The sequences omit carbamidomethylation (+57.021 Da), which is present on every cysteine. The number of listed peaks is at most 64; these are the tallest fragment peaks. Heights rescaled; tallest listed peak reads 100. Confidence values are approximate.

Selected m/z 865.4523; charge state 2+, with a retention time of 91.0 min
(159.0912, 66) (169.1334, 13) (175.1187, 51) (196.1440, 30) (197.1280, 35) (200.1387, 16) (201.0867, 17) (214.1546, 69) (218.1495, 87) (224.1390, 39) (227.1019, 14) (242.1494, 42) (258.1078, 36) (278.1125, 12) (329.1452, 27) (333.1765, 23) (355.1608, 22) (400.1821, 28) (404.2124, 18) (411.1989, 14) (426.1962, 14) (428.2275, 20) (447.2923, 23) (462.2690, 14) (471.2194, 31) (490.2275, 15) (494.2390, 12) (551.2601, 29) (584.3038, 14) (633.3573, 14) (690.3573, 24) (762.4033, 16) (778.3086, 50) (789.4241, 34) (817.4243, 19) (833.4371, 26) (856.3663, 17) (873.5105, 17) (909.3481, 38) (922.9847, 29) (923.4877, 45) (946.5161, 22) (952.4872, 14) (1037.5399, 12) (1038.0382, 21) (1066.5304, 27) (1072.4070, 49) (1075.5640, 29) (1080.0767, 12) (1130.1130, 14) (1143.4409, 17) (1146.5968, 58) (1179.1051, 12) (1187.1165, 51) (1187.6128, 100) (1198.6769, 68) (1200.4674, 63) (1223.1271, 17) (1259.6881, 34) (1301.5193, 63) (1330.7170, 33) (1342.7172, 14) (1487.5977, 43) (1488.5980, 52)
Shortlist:
#1 AGEAAALAELAEADAKTK, confident
Modified residues: none; Mass error: +0.4 ppm; Intensity explained: 20%; Backbone bonds with an ion: 11 of 17; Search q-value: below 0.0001; Observed mass: 1728.890 Da
Fragment annotation: y4 (447.2923) | y6 (633.3573) | y7 (762.4033) | y8 (833.4371) | y9 (946.5161) | y10 (1075.5640) | y11 (1146.5968) | y12 (1259.6881) | y13 (1330.7170) | b3 (258.1078) | b4 (329.1452) | b5 (400.1821) | b6 (471.2194) | b7 (584.3038)

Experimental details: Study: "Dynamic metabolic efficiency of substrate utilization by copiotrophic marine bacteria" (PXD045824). Species listed for the study: Alteromonas macleodii and Ruegeria pomeroyi DSS-3. Recorded for this sample: strain: DSS-3; material: cells; medium: acetate. The digestion used trypsin. Tandem mass spectra were obtained on Orbitrap Fusion.